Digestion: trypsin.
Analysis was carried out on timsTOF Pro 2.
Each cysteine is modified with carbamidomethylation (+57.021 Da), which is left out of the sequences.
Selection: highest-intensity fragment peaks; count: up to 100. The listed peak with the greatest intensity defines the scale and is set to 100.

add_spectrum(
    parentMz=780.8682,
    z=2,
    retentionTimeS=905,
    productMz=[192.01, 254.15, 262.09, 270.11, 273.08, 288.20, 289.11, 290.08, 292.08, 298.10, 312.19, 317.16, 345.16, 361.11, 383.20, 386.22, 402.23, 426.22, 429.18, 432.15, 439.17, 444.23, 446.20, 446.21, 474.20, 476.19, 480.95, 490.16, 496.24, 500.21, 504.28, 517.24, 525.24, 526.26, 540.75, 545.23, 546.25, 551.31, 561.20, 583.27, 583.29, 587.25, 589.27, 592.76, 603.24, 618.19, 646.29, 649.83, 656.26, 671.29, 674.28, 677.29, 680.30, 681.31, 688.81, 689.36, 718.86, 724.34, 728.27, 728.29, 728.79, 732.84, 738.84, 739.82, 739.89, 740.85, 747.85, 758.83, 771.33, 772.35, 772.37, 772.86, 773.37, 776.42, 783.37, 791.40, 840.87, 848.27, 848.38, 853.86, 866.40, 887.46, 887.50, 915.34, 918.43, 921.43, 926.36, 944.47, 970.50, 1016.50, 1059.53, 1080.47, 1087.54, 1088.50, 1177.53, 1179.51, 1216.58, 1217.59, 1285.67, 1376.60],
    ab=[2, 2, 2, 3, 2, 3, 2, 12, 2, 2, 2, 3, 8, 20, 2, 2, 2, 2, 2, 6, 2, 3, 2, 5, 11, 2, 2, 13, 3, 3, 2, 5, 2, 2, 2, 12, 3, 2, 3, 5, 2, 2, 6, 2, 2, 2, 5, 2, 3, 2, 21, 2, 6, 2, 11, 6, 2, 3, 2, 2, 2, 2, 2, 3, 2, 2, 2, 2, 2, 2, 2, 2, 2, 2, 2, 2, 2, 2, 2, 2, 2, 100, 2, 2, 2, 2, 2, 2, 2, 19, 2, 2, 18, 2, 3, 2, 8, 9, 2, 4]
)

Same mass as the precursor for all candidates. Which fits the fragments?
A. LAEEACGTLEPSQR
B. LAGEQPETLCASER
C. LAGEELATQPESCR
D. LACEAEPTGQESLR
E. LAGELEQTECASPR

D fits best. Matched b and y fragment ions: 6 for A, 3 for B, 3 for C, 16 for D and 3 for E.

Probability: 99%
Interpreted peaks: {"887.46": "y8", "674.28": "b6", "361.11": "internal ACE", "1016.50": "y9", "1087.54": "y10", "490.16": "internal CEAE", "545.23": "b5", "290.08": "internal CE", "474.20": "b4", "688.81": "y12²⁺", "1217.59": "y11 M+1", "1216.58": "y11", "345.16": "b3", "432.15": "internal ACEA", "689.36": "y6", "680.30": "y12-NH3²⁺", "646.29": "a6", "446.21": "a4", "517.24": "a5", "1376.60": "y12", "288.20": "y2", "444.23": "y8²⁺", "656.26": "b6-H2O", "724.34": "y13²⁺", "317.16": "a3", "772.86": "precursor-NH3²⁺ M+1", "772.35": "precursor-NH3²⁺", "262.09": "internal CE-CO", "773.37": "y7-NH3", "771.33": "b7", "504.28": "y4"}